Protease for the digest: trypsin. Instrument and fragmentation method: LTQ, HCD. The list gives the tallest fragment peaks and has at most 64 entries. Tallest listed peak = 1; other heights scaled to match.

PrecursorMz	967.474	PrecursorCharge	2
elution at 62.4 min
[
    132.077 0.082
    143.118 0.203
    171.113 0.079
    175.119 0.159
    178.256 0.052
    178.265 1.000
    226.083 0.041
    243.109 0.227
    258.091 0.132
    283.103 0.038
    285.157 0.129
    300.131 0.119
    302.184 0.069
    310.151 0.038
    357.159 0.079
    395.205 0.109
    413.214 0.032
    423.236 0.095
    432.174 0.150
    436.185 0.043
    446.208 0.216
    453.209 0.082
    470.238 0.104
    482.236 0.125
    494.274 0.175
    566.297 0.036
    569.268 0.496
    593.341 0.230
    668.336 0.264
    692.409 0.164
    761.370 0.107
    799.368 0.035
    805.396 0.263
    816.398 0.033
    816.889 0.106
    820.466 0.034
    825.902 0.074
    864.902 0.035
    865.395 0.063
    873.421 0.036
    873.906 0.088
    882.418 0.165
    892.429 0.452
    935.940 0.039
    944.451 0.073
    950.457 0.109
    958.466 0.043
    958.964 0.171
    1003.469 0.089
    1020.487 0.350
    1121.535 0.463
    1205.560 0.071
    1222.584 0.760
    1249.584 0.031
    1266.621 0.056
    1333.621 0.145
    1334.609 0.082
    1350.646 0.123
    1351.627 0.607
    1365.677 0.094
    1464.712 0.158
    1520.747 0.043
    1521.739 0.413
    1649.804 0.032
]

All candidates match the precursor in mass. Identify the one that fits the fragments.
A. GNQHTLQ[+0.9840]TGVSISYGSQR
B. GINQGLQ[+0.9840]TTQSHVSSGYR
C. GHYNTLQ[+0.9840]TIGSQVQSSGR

Option B.

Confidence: near certain
Peak assignments: {"a(2)": 143.118, "b(2)": 171.113, "y(1)": 175.119, "internal NQ": 243.109, "b(3)": 285.157, "internal NQG": 300.131, "y(3)": 395.205, "b(4)": 413.214, "b(5)-NH3": 453.209, "b(5)": 470.238, "y(4)": 482.236, "b(6)-NH3": 566.297, "y(5)": 569.268, "y(6)": 668.336, "y(14)^2+": 761.370, "y(7)": 805.396, "y(15)-H2O^2+": 816.398, "y(15)-NH3^2+": 816.889, "y(16)-H2O^2+": 873.421, "y(16)-NH3^2+": 873.906, "y(16)^2+": 882.418, "y(8)": 892.429, "prec-H2O^2+": 958.466, "prec-NH3^2+": 958.964, "y(9)-NH3": 1003.469, "y(9)": 1020.487, "y(10)": 1121.535, "y(11)-NH3": 1205.560, "y(11)": 1222.584, "b(12)-NH3": 1249.584, "b(12)": 1266.621, "y(12)-H2O": 1333.621, "y(12)-NH3": 1334.609, "y(12)": 1351.627, "b(13)": 1365.677, "y(13)": 1464.712, "y(14)": 1521.739, "y(15)": 1649.804}